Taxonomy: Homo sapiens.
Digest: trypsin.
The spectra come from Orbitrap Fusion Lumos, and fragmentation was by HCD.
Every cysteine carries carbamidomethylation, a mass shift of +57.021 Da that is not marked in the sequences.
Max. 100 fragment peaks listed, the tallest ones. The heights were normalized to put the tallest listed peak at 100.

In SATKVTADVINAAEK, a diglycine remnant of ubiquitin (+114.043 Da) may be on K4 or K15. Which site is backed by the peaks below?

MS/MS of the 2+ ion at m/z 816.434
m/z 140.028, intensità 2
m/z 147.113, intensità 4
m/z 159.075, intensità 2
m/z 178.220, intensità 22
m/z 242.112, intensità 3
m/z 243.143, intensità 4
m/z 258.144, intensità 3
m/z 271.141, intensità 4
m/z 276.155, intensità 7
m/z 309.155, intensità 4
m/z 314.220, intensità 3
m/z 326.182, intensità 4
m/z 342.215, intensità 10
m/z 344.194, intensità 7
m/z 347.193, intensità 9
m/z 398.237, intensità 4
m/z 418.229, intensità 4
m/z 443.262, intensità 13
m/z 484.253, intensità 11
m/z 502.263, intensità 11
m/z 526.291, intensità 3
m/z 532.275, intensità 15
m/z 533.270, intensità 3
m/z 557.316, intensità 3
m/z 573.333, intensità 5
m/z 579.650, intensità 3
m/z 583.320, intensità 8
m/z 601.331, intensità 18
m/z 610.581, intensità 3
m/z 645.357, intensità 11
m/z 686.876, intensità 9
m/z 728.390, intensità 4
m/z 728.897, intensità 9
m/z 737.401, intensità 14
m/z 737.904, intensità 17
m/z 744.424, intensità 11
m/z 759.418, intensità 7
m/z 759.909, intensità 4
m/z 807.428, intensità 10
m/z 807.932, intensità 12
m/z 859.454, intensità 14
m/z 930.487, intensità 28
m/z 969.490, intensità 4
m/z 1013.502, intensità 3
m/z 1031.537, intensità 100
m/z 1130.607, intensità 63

Result: site K4, SATK[GG]VTADVINAAEK. K4, not K15, is consistent with y9+ at 930.487, y10+ at 1031.537 and y11+ at 1130.607.

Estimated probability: 99%
Assignments:
m/z 147.113: y1+
m/z 159.075: b2+
m/z 242.112: b3-H2O+
m/z 258.144: y2-H2O+
m/z 276.155: y2+
m/z 314.220: internal K[GG]V-CO
m/z 326.182: internal TK[GG]-H2O
m/z 342.215: internal K[GG]V
m/z 344.194: internal TK[GG]
m/z 347.193: y3+
m/z 398.237: internal VINA
m/z 418.229: y4+
m/z 443.262: internal TK[GG]V
m/z 484.253: b4-H2O+
m/z 502.263: b4+
m/z 532.275: y5+
m/z 573.333: a5+
m/z 583.320: b5-H2O+
m/z 601.331: b5+
m/z 645.357: y6+
m/z 686.876: y12++
m/z 728.390: y13-H2O++
m/z 737.401: y13++
m/z 737.904: y13++ M+1
m/z 744.424: y7+
m/z 807.428: p-H2O++
m/z 807.932: p-H2O++ M+1
m/z 859.454: y8+
m/z 930.487: y9+
m/z 1031.537: y10+
m/z 1130.607: y11+